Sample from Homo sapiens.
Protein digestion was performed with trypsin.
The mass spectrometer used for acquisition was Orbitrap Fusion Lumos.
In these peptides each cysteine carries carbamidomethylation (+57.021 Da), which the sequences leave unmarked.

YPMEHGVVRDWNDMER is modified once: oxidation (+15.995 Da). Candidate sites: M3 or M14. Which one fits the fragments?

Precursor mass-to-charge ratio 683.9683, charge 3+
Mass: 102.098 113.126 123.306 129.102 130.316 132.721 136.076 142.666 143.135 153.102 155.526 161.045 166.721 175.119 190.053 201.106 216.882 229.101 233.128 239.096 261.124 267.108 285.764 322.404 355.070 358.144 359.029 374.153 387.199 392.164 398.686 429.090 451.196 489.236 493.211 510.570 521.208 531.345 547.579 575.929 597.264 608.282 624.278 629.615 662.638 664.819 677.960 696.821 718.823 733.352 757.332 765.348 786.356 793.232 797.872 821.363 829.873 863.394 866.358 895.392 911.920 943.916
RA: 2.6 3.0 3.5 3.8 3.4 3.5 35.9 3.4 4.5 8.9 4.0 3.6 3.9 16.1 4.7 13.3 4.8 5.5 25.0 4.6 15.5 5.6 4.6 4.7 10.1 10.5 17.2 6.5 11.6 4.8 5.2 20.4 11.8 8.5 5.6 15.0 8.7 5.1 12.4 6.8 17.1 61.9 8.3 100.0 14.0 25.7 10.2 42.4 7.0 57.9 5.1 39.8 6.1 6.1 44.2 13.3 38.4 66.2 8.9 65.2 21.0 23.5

The modified residue is M14: YPMEHGVVRDWNDM[Oxidation]ER. The ions y11++ at 696.821, y12++ at 765.348 and y13++ at 829.873 fit M14 and not M3.

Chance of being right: 99%
Peaks accounted for:
ion	m/z
y1	175.119
y3	451.196
y11++	696.821
y12++	765.348
y13++	829.873
y14++	895.392
y14+++	597.264
y15++	943.916
y15+++	629.615
b2	261.124
b3	392.164
b4	521.208
b6++	358.144
y3-CH4SO	387.199
y11-CH4SO++	664.819
y12-CH4SO++	733.352
y13-CH4SO++	797.872
y13-NH3++	821.363
y14-CH4SO++	863.394
y15-CH4SO++	911.920
b3-H2O	374.153
a2	233.128
a4	493.211
prec-CH4SO+++	662.638
prec-H2O+++	677.960
imm. Y	136.076